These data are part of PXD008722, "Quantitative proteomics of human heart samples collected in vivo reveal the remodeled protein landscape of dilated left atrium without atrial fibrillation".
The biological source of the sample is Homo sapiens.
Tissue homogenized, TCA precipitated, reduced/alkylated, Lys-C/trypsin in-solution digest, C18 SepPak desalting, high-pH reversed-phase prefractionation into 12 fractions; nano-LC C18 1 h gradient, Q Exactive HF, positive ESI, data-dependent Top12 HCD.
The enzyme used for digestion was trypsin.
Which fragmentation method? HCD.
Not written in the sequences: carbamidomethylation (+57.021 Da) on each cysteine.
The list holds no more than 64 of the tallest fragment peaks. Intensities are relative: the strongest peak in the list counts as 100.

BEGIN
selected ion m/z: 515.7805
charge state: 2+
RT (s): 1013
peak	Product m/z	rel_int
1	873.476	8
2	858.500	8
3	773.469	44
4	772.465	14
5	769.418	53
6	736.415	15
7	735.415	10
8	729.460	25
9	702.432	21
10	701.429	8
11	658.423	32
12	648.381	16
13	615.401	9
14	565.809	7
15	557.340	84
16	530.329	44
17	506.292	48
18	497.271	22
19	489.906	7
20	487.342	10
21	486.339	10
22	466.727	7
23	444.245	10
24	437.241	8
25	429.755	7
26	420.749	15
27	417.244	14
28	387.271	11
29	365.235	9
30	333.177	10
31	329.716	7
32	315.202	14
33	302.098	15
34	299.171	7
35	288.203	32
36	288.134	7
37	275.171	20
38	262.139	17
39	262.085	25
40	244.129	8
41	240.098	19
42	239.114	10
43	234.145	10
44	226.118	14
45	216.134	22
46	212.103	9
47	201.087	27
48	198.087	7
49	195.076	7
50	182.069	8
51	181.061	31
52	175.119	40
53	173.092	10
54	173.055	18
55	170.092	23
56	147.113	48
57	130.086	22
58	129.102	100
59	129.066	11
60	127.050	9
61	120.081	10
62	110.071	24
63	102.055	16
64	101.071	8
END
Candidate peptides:
- GDEAKLEIR, probability 0.99
Modifications: none | Molecular formula: C43H75N13O16 | Theoretical neutral mass: 1029.5455 Da | Precursor error: +0.9 ppm | Intensity explained: 23% | From protein: Titin (TTN, Q8WZ42) | Position in protein: 9434-9442 | Species: Homo sapiens | Precursor neutral mass: 1029.546 Da | Order not fixed by the main ion series: G1-D2
Fragment matches:
530.33 → y4+
175.12 → y1+
658.42 → y5+
288.20 → y2+
729.46 → y6+
173.06 → b2+
102.06 → imm. E
420.75 → y7-H2O++
302.10 → b3+
417.24 → y3+
365.24 → y6++
858.50 → y7+
429.76 → y7++
329.72 → y5++